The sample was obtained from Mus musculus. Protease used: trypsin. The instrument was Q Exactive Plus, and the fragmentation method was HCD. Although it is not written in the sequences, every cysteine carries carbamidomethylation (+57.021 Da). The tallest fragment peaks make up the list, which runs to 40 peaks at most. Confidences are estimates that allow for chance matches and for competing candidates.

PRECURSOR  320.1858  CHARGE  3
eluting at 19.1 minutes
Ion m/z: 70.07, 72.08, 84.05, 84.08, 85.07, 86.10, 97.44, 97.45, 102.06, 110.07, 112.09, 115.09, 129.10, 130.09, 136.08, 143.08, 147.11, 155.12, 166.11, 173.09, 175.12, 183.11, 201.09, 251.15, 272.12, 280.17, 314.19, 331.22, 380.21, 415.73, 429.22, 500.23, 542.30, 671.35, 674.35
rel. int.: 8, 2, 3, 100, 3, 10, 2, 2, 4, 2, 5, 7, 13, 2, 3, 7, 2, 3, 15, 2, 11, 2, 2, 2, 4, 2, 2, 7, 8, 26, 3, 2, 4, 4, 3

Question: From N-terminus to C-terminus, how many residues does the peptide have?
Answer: 8 residues.

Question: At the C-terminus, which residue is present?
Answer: R (arginine).

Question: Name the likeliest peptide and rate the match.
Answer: KAAELDRR
Conf.: 0.99

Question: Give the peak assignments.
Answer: 175.12 -> y1; 331.22 -> y2; 166.11 -> y2(2+); 280.17 -> y4(2+); 380.21 -> y6(2+); 415.73 -> y7(2+); 314.19 -> y2-NH3; 429.22 -> y3-NH3; 542.30 -> y4-NH3; 671.35 -> y5-NH3; 183.11 -> b2-NH3; 272.12 -> AAE internal; 84.05 -> E-H2O immonium; 84.08 -> K-NH3 immonium; 86.10 -> L/I immonium; 102.06 -> E immonium; 112.09 -> R-NH3 immonium

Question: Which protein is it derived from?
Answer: Secretory carrier-associated membrane protein 1 (Scamp1, Q8K021), residues 97 to 104.